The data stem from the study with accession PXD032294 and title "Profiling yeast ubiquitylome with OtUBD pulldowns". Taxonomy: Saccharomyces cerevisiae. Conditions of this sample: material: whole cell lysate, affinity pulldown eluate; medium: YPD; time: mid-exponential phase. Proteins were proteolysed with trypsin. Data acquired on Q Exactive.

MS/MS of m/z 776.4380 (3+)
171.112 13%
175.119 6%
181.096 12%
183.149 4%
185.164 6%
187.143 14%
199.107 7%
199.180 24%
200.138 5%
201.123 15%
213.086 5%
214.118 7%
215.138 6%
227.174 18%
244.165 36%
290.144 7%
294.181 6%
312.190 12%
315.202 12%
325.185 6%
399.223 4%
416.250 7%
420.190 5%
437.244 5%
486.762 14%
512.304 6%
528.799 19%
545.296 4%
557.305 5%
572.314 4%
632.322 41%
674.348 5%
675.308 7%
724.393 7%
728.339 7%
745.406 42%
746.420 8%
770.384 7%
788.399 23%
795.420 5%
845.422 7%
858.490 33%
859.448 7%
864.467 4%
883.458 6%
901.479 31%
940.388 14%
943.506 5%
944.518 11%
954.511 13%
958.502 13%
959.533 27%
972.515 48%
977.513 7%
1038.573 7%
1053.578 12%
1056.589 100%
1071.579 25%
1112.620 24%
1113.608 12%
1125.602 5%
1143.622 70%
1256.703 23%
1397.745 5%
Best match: IISGM[Oxidation]GVGGIAVLSPTLISETAPK
Match confidence: high, 99%
Mods: oxidation on M5; Chemical formula: C103H179N25O33S; Calculated mass: 2326.2818 Da; Mass error: +4.5 ppm; Share of listed intensity explained: 79%; Backbone bonds with an ion: 16 of 23; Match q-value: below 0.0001; Source protein: High-affinity glucose transporter HXT2 (HXT2, P23585); Taxon: Saccharomyces cerevisiae; Order not fixed by the main ion series: S3-V7, P23-K24
Labelled peaks:
y10 1056.59
y11 1143.62
b11 972.52
y7 745.41
y6 632.32
y2 244.17
y8 858.49
b10 901.48
y9 959.53
b12 1071.58
a2 199.18
y12 1256.70
b9 788.40
y10 2+ 528.80
b2 227.17
internal IS 201.12
internal TL-CO 187.14
internal GI 171.11
b11-H2O 954.51
internal PTL 312.19
internal PT-H2O 181.10
b12-H2O 1053.58
y3 315.20
a11 944.52
y4 416.25
internal PT 199.11
b9-CH4SO 724.39
internal GVG 214.12
b9-H2O 770.38
y10-H2O 1038.57
internal PTL-H2O 294.18
internal TL 215.14
internal PTLIS 512.30
y11-H2O 1125.60
b7 674.35
y5 545.30
y4-NH3 399.22
y11 2+ 572.31